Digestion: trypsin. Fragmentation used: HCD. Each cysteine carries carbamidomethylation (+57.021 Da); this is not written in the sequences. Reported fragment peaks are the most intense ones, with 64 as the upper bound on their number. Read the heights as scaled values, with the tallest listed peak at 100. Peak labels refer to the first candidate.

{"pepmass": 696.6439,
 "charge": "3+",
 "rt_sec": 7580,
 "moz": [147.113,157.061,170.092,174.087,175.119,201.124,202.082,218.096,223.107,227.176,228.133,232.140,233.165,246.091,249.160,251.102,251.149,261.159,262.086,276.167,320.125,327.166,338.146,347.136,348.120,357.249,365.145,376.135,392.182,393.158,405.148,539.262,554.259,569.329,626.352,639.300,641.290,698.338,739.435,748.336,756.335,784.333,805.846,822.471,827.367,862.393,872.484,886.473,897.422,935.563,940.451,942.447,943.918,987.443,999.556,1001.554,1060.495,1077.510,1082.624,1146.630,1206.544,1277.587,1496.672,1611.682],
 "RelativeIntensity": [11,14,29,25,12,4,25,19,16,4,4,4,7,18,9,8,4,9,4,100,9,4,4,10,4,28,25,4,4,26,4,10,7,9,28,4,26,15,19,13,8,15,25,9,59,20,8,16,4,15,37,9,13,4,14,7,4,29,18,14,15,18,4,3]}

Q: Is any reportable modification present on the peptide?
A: None.

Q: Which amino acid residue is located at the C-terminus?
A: R, that is, arginine.

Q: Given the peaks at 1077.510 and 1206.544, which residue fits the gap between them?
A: The residue mass of glutamate (E) is 129.043, which matches the gap of 129.034.

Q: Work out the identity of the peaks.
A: y(1) +R (175.12), y(2) +T (276.17), y(4) +YD (554.26), y(5) +S (641.29), y(6) +W (827.37), y(7) +L (940.45), y(8) +H (1077.51), y(8)++ (539.26), y(9) +E (1206.54), y(10) +A (1277.59), y(10)++ (639.30), y(12)++ +SM (748.34), y(13)++ +D (805.85), y(14)++ +L (862.39), y(15)++ +Y (943.92), y(16)++ +S (987.44), b(2) +NS (202.08), b(3) +Y (365.15), y(8)-NH3 (1060.50), b(3)-H2O (347.14), b(3)-NH3 (348.12), a(2) (174.09), int(SY-CO) (223.11), int(SY) (251.10), int(HL) (251.15), int(AEH) (338.15), int(YLD) (392.18)

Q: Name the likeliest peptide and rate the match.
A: NSYLDSMAEHLWSYDTR
Confidence: 0.99
Competing matches: nothing close

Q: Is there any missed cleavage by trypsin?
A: It has none.

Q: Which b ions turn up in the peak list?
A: b2 and b3.

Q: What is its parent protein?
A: histidine kinase (B9G79_00935, A0A1Z3N440, Bdellovibrio bacteriovorus), residues 65 to 81 (shared; other genes: 3).

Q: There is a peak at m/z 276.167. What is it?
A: The peak at m/z 276.167 comes from y(2), that is, the last 2 residues (TR), charge 1+.